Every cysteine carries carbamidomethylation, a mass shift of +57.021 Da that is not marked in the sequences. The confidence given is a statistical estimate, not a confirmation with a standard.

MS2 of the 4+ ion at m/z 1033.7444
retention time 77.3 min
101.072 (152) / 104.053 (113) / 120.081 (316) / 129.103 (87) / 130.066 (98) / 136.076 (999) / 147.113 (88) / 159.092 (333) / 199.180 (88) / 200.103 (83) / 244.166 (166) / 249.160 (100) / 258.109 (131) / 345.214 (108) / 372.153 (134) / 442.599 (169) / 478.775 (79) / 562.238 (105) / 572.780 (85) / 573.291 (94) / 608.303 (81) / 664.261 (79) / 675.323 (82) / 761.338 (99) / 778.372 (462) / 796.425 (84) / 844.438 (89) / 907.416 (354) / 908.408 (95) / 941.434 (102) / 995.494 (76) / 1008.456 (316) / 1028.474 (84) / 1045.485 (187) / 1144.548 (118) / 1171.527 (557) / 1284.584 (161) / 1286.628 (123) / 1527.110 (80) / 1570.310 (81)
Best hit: FGHGYIQGANVAAQELGLAGNEIDMQYLYTGDFQDTPK, probability 90%
PTMs: none; Chemical formula: C184H271N47O60S; Calculated mass: 4130.9320 Da; Precursor mass error: +4.0 ppm; Explained intensity: 65%; Backbone bonds with an ion: 12 of 37; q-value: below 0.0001; Precursor neutral mass: 4130.948 Da
Matched peaks: Imm-Q 101.072, Imm-M 104.053, Imm-F 120.081, y1-H2O 129.103, Imm-Y 136.076, y1 147.113, internal AQ 200.103, y2 244.166, internal QE 258.109, y3 345.214, internal AGNE 372.153, b5 562.238, b11 2+ 572.780, b12 2+ 608.303, b6 675.323, y8 907.416, y9 1008.456, b10-NH3 1028.474, b10 1045.485, b11 1144.548, y10 1171.527, b13 1286.628

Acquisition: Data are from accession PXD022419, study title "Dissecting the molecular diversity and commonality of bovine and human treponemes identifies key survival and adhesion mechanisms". The sample: material: cell pellet. The proteins were cleaved with trypsin. Instrument for these spectra: Q Exactive.